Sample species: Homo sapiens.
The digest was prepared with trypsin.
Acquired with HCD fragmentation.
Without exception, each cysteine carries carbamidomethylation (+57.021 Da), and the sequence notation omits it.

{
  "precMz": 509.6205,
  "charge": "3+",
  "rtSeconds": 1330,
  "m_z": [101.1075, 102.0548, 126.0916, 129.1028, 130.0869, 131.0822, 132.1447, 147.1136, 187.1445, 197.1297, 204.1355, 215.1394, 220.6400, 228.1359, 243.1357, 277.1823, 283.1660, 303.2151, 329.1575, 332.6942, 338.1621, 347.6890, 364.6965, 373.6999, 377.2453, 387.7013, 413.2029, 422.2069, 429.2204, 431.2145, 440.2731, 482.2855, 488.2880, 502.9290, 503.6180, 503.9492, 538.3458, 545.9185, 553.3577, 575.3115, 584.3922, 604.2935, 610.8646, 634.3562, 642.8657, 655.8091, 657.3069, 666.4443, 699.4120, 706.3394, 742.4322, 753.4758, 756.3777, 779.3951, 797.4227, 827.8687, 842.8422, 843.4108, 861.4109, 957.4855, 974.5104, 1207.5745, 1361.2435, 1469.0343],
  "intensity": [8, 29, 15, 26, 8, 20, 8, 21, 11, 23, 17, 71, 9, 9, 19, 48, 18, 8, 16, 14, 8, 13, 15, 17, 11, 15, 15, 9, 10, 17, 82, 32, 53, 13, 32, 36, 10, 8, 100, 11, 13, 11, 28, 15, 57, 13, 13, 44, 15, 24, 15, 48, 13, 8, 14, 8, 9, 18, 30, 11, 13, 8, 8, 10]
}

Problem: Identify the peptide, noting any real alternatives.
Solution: {"EIERM[Oxidation]VSIIHRK": 0.99}

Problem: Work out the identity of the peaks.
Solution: 147.1136 (y1+), 303.2151 (y2+), 440.2731 (y3+), 220.6400 (y3++), 553.3577 (y4+), 277.1823 (y4++), 666.4443 (y5+), 753.4758 (y6+), 377.2453 (y6++), 642.8657 (y10++), 699.4120 (y11++), 243.1357 (b2+), 338.1621 (b5++), 387.7013 (b6++), 861.4109 (b7+), 431.2145 (b7++), 974.5104 (b8+), 129.1028 (y1-H2O+), 130.0869 (y1-NH3+), 610.8646 (y10-CH4SO++), 634.3562 (y10-NH3++), 657.3069 (b5-H2O+), 329.1575 (b5-H2O++), 756.3777 (b6-H2O+), 797.4227 (b7-CH4SO+), 843.4108 (b7-H2O+), 422.2069 (b7-H2O++), 957.4855 (b8-NH3+), 102.0548 (a1+), 215.1394 (a2+), 488.2880 (prec-CH4SO+++), 503.6180 (prec-H2O+++), 503.9492 (prec-NH3+++), 101.1075 (imm(K))